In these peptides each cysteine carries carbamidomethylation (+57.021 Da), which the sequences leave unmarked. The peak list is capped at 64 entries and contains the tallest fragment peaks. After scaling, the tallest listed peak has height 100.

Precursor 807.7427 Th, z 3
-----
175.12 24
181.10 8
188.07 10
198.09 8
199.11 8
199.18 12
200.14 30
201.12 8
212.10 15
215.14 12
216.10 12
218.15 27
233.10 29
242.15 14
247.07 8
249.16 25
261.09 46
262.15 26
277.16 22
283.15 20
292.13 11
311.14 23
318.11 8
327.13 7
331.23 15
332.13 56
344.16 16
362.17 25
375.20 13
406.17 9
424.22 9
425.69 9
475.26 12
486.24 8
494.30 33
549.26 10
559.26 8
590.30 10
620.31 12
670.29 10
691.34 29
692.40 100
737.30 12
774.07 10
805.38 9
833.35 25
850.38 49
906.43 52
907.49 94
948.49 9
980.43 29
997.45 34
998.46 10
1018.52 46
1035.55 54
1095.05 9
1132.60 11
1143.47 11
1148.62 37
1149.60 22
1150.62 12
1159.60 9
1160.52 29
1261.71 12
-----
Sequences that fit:
1. MEAYQNLFYLLQTNPTYLAK, 0.99
Precursor error: -1.0 ppm | Explained intensity: 69% | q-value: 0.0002 | Protein: Ras GTPase-activating-like protein IQGAP1 (DPMN_106592, A0A9D4K591) | Residues: 1091-1110 | Protein's organism: Dreissena polymorpha | Neutral mass: 2420.206 Da | Order not shown by the fragments: M1-E2, Y4-N6, T13-N14, P15-T16, A19-K20
Assignments: 181.10: int. PT-H2O; 198.09: int. TN-H2O; 199.11: int. PT; 200.14: y2-H2O; 201.12: y2-NH3; 212.10: int. NP; 216.10: int. TN; 218.15: y2; 233.10: a2; 242.15: int. LQ; 249.16: int. YL-CO; 261.09: b2; 277.16: int. YL; 283.15: int. FY-CO; 292.13: int. YQ; 311.14: int. FY; 331.23: y3; 332.13: b3; 344.16: int. QTN; 362.17: int. PTY; 375.20: int. NLF; 406.17: int. YQN; 424.22: int. LFY; 475.26: int. PTYL; 494.30: y4; 692.40: y6; 737.30: b6; 833.35: b7-NH3; 850.38: b7; 907.49: y8; 980.43: b8-NH3; 997.45: b8; 1018.52: y9-NH3; 1035.55: y9; 1143.47: b9-NH3; 1261.71: y11

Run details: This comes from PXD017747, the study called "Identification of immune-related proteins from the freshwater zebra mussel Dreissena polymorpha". Sample species: Dreissena polymorpha. Digestion protease: trypsin. Instrument of acquisition: Q Exactive HF.